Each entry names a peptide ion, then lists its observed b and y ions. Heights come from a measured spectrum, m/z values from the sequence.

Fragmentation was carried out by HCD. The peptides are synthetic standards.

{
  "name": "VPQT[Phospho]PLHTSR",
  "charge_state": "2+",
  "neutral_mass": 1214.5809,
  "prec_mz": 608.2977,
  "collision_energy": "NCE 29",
  "peaks": [
  {"MZ": 175.119, "int": 0.050, "ann": "y1"},
  {"MZ": 197.128, "int": 0.100, "ann": "b2"},
  {"MZ": 307.174, "int": 0.030, "ann": "y5++"},
  {"MZ": 325.187, "int": 0.030, "ann": "b3"},
  {"MZ": 363.199, "int": 0.100, "ann": "y3"},
  {"MZ": 500.258, "int": 0.090, "ann": "y4"},
  {"MZ": 506.201, "int": 0.070, "ann": "b4"},
  {"MZ": 558.763, "int": 1.000, "ann": "y9++"},
  {"MZ": 613.342, "int": 0.040, "ann": "y5"},
  {"MZ": 710.394, "int": 0.630, "ann": "y6"},
  {"MZ": 891.408, "int": 0.040, "ann": "y7"},
  {"MZ": 1019.467, "int": 0.040, "ann": "y8"}
]
}

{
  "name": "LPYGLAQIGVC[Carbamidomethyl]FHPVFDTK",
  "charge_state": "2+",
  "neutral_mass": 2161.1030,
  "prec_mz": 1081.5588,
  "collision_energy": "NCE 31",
  "peaks": [
  {"MZ": 147.113, "int": 0.040, "ann": "y1"},
  {"MZ": 211.144, "int": 0.210, "ann": "b2"},
  {"MZ": 248.160, "int": 0.250, "ann": "y2"},
  {"MZ": 363.187, "int": 0.110, "ann": "y3"},
  {"MZ": 374.207, "int": 0.100, "ann": "b3"},
  {"MZ": 431.229, "int": 0.550, "ann": "b4"},
  {"MZ": 510.256, "int": 0.230, "ann": "y4"},
  {"MZ": 544.313, "int": 0.170, "ann": "b5"},
  {"MZ": 609.324, "int": 0.050, "ann": "y5"},
  {"MZ": 615.350, "int": 0.190, "ann": "b6"},
  {"MZ": 653.816, "int": 0.020, "ann": "y11++"},
  {"MZ": 706.377, "int": 1.000, "ann": "y6"},
  {"MZ": 710.358, "int": 0.020, "ann": "y12++"},
  {"MZ": 728.874, "int": 0.040, "ann": "b13++"},
  {"MZ": 743.409, "int": 0.420, "ann": "b7"},
  {"MZ": 809.906, "int": 0.040, "ann": "y14++"},
  {"MZ": 826.935, "int": 0.020, "ann": "b15++"},
  {"MZ": 843.436, "int": 0.190, "ann": "y7"},
  {"MZ": 856.493, "int": 0.150, "ann": "b8"},
  {"MZ": 894.959, "int": 0.080, "ann": "y16++"},
  {"MZ": 900.469, "int": 0.040, "ann": "b16++"},
  {"MZ": 957.982, "int": 0.090, "ann": "b17++"},
  {"MZ": 976.490, "int": 0.030, "ann": "y17++"},
  {"MZ": 990.504, "int": 0.080, "ann": "y8"},
  {"MZ": 1008.506, "int": 0.010, "ann": "b18++"},
  {"MZ": 1012.583, "int": 0.060, "ann": "b10"},
  {"MZ": 1025.017, "int": 0.180, "ann": "y18++"},
  {"MZ": 1150.535, "int": 0.220, "ann": "y9"},
  {"MZ": 1249.603, "int": 0.090, "ann": "y10"},
  {"MZ": 1306.625, "int": 0.660, "ann": "y11"},
  {"MZ": 1319.682, "int": 0.030, "ann": "b12"},
  {"MZ": 1419.709, "int": 0.300, "ann": "y12"},
  {"MZ": 1456.741, "int": 0.140, "ann": "b13"},
  {"MZ": 1547.767, "int": 0.120, "ann": "y13"},
  {"MZ": 1618.805, "int": 0.240, "ann": "y14"},
  {"MZ": 1652.862, "int": 0.030, "ann": "b15"},
  {"MZ": 1731.889, "int": 0.040, "ann": "y15"},
  {"MZ": 1788.910, "int": 0.070, "ann": "y16"},
  {"MZ": 1914.957, "int": 0.020, "ann": "b17"},
  {"MZ": 1951.974, "int": 0.060, "ann": "y17"}
]
}

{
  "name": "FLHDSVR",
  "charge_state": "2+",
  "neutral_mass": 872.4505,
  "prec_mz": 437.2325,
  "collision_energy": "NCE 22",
  "peaks": [
  {"MZ": 175.119, "int": 0.020, "ann": "y1"},
  {"MZ": 261.160, "int": 0.070, "ann": "b2"},
  {"MZ": 307.156, "int": 1.000, "ann": "y5++"},
  {"MZ": 361.219, "int": 0.050, "ann": "y3"},
  {"MZ": 363.698, "int": 0.190, "ann": "y6++"},
  {"MZ": 398.219, "int": 0.080, "ann": "b3"},
  {"MZ": 476.246, "int": 0.160, "ann": "y4"},
  {"MZ": 513.246, "int": 0.020, "ann": "b4"},
  {"MZ": 613.305, "int": 0.370, "ann": "y5"},
  {"MZ": 726.389, "int": 0.020, "ann": "y6"}
]
}

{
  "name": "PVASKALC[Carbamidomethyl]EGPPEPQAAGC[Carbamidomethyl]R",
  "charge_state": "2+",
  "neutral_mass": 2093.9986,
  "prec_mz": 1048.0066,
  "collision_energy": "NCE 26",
  "peaks": [
  {"MZ": 175.119, "int": 0.074, "ann": "y1"},
  {"MZ": 197.128, "int": 0.037, "ann": "b2"},
  {"MZ": 335.150, "int": 0.037, "ann": "y2"},
  {"MZ": 355.198, "int": 0.056, "ann": "b4"},
  {"MZ": 392.171, "int": 0.185, "ann": "y3"},
  {"MZ": 463.208, "int": 0.167, "ann": "y4"},
  {"MZ": 483.293, "int": 0.315, "ann": "b5"},
  {"MZ": 534.245, "int": 0.056, "ann": "y5"},
  {"MZ": 554.330, "int": 0.241, "ann": "b6"},
  {"MZ": 667.414, "int": 0.407, "ann": "b7"},
  {"MZ": 759.357, "int": 0.778, "ann": "y7"},
  {"MZ": 827.444, "int": 0.222, "ann": "b8"},
  {"MZ": 870.911, "int": 0.111, "ann": "y16++"},
  {"MZ": 914.427, "int": 0.278, "ann": "y17++"},
  {"MZ": 949.946, "int": 0.389, "ann": "y18++"},
  {"MZ": 956.487, "int": 0.500, "ann": "b9"},
  {"MZ": 985.452, "int": 0.056, "ann": "y9"},
  {"MZ": 1013.508, "int": 0.685, "ann": "b10"},
  {"MZ": 1082.505, "int": 1.000, "ann": "y10"},
  {"MZ": 1139.526, "int": 0.648, "ann": "y11"},
  {"MZ": 1268.569, "int": 0.185, "ann": "y12"},
  {"MZ": 1336.657, "int": 0.370, "ann": "b13"},
  {"MZ": 1428.599, "int": 0.259, "ann": "y13"},
  {"MZ": 1541.683, "int": 0.167, "ann": "y14"},
  {"MZ": 1612.721, "int": 0.148, "ann": "y15"}
]
}

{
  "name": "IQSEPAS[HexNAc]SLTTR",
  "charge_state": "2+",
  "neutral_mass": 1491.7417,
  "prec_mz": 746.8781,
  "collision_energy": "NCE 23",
  "peaks": [
  {"MZ": 175.119, "int": 0.020, "ann": "y1"},
  {"MZ": 242.150, "int": 1.000, "ann": "b2"},
  {"MZ": 329.182, "int": 0.140, "ann": "b3"},
  {"MZ": 377.214, "int": 0.030, "ann": "y3"},
  {"MZ": 458.225, "int": 0.420, "ann": "b4"},
  {"MZ": 518.269, "int": 0.050, "ann": "y8++"},
  {"MZ": 577.330, "int": 0.050, "ann": "y5"},
  {"MZ": 690.336, "int": 0.060, "ann": "y11++"},
  {"MZ": 867.442, "int": 0.020, "ann": "y6"},
  {"MZ": 1035.532, "int": 0.700, "ann": "y8"},
  {"MZ": 1164.574, "int": 0.100, "ann": "y9"},
  {"MZ": 1251.606, "int": 0.710, "ann": "y10"}
]
}

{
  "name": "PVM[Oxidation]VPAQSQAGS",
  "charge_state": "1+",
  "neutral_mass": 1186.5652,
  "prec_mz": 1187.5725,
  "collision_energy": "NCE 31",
  "peaks": [
  {"MZ": 197.128, "int": 0.090, "ann": "b2"},
  {"MZ": 344.164, "int": 0.690, "ann": "b3"},
  {"MZ": 443.232, "int": 0.440, "ann": "b4"},
  {"MZ": 540.285, "int": 0.050, "ann": "b5"},
  {"MZ": 577.258, "int": 0.070, "ann": "y6"},
  {"MZ": 611.322, "int": 0.130, "ann": "b6"},
  {"MZ": 739.381, "int": 0.130, "ann": "b7"},
  {"MZ": 745.348, "int": 1.000, "ann": "y8"},
  {"MZ": 826.413, "int": 0.080, "ann": "b8"},
  {"MZ": 844.416, "int": 0.090, "ann": "y9"},
  {"MZ": 954.471, "int": 0.050, "ann": "b9"},
  {"MZ": 1025.508, "int": 0.050, "ann": "b10"}
]
}

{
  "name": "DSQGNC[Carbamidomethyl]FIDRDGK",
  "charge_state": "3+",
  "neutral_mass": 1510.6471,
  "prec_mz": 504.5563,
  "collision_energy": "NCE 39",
  "peaks": [
  {"MZ": 147.113, "int": 0.380, "ann": "y1"},
  {"MZ": 203.066, "int": 0.220, "ann": "b2"},
  {"MZ": 204.134, "int": 0.620, "ann": "y2"},
  {"MZ": 238.135, "int": 0.030, "ann": "y4++"},
  {"MZ": 319.161, "int": 0.120, "ann": "y3"},
  {"MZ": 352.190, "int": 0.130, "ann": "y6++"},
  {"MZ": 425.725, "int": 0.050, "ann": "y7++"},
  {"MZ": 475.262, "int": 0.550, "ann": "y4"},
  {"MZ": 505.740, "int": 0.190, "ann": "y8++"},
  {"MZ": 590.289, "int": 0.880, "ann": "y5"},
  {"MZ": 703.373, "int": 1.000, "ann": "y6"},
  {"MZ": 850.442, "int": 0.680, "ann": "y7"},
  {"MZ": 1010.472, "int": 0.320, "ann": "y8"},
  {"MZ": 1124.515, "int": 0.040, "ann": "y9"},
  {"MZ": 1181.537, "int": 0.040, "ann": "y10"}
]
}

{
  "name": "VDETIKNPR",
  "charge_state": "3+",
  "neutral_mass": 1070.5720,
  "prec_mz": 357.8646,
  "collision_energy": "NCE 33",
  "peaks": [
  {"MZ": 175.119, "int": 0.140, "ann": "y1"},
  {"MZ": 215.103, "int": 0.040, "ann": "b2"},
  {"MZ": 272.172, "int": 0.300, "ann": "y2"},
  {"MZ": 364.724, "int": 0.180, "ann": "y6++"},
  {"MZ": 386.215, "int": 0.370, "ann": "y3"},
  {"MZ": 429.246, "int": 0.060, "ann": "y7++"},
  {"MZ": 486.759, "int": 0.180, "ann": "y8++"},
  {"MZ": 514.310, "int": 1.000, "ann": "y4"},
  {"MZ": 627.394, "int": 0.500, "ann": "y5"},
  {"MZ": 728.441, "int": 0.520, "ann": "y6"}
]
}